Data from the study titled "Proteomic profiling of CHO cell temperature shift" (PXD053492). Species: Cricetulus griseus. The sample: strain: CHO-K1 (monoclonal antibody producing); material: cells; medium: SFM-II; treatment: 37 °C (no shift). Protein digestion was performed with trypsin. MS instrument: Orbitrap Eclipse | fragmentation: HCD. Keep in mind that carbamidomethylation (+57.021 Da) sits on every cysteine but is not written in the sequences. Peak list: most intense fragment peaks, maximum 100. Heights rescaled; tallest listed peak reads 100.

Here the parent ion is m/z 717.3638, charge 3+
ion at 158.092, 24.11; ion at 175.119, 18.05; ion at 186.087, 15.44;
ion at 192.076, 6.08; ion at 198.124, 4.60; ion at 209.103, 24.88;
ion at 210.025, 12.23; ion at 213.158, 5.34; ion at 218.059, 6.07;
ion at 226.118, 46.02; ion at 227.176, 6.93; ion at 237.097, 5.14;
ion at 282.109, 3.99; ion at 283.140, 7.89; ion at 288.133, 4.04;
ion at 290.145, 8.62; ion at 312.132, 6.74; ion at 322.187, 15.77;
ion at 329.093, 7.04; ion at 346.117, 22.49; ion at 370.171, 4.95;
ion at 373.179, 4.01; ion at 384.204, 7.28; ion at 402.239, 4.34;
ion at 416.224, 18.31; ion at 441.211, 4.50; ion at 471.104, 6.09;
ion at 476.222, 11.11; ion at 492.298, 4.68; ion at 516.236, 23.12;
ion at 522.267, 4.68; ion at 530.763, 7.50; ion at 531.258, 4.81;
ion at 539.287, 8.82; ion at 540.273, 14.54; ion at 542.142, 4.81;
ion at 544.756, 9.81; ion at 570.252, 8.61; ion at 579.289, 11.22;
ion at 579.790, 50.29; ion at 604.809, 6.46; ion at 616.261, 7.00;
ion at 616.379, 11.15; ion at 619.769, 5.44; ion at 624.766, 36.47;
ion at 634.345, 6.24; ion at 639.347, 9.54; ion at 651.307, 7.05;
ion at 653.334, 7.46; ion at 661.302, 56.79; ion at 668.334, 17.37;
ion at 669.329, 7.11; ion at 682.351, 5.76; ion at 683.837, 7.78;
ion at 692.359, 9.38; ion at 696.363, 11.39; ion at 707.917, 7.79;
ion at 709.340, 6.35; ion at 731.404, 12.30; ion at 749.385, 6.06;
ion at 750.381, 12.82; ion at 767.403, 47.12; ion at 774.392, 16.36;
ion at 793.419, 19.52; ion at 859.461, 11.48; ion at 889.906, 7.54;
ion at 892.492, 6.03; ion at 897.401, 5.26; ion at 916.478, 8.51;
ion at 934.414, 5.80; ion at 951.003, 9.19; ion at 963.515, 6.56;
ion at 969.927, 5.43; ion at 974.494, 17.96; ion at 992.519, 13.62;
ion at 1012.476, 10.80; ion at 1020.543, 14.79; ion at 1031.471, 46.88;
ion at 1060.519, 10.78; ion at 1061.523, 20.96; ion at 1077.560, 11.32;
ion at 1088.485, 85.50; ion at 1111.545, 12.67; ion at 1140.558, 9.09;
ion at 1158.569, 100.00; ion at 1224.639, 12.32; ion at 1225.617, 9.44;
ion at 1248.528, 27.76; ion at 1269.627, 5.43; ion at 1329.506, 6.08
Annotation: 175.119 (y1); 402.239 (y3); 616.379 (y5); 731.404 (y6); 859.461 (y7); 974.494 (y8); 1061.523 (y9); 531.258 (y9(2+)); 1158.569 (y10); 579.790 (y10(2+)); 692.359 (y12(2+)); 540.273 (b6); 639.347 (b7); 696.363 (b8); 767.403 (b9); 992.519 (b11); 158.092 (y1-NH3); 1140.558 (y10-H2O); 1269.627 (y11-NH3); 683.837 (y12-NH3(2+)); 522.267 (b6-H2O); 749.385 (b9-H2O); 750.381 (b9-NH3); 226.118 (internal-GAP); 283.140 (internal-PAN); 370.171 (internal-PANS); 441.211 (internal-PANSA)
Rank 1: VPANSAVGAPQPSDQDTLVQR
Reliability: high
Elemental formula: C90H148N28O33
Calculated monoisotopic mass: 2149.0764 Da
Precursor mass error: -3.2 ppm
Share of listed intensity explained: 38%
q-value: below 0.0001
Taxon: Cricetulus griseus